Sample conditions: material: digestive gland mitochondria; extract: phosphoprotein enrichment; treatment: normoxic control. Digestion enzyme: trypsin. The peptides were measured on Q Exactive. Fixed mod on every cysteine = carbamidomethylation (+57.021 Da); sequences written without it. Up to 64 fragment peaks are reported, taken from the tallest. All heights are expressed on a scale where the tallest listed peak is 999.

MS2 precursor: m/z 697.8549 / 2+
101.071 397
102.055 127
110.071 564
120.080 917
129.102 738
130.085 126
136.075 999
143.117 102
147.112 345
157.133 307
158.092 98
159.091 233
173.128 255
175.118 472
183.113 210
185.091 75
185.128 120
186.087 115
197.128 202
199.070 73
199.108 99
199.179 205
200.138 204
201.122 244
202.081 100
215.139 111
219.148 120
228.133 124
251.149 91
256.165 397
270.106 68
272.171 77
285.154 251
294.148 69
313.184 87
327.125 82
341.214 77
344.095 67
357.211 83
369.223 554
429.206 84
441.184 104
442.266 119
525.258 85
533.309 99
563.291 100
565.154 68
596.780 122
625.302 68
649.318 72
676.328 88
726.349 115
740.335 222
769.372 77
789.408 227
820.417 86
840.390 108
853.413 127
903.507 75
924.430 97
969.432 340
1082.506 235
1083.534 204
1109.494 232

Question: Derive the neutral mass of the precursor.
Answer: Taking the proton mass 1.00728 off the m/z and then multiplying by 2 gives 1393.695 Da.

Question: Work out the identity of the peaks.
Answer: 175.118 is y1; 272.171 is y2; 563.291 is y5; 726.349 is y6; 840.390 is y7; 969.432 is y8; 1082.506 is y9; 185.128 is b2; 313.184 is b3; 158.092 is y1-17; 596.780 is y10-18^2; 157.133 is a2; 101.071 is immonium Q; 102.055 is immonium E; 120.080 is immonium F; 136.075 is immonium Y

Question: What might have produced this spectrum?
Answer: AIQIENYFGSPR
Match probability: 99%
Next best: none close

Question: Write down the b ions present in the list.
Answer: b2 and b3.

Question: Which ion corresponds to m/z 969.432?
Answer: Ion y8 is the peak at m/z 969.432: the last 8 residues (ENYFGSPR), charge 1+.

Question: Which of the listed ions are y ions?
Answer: y1, y2, y5, y6, y7, y8 and y9.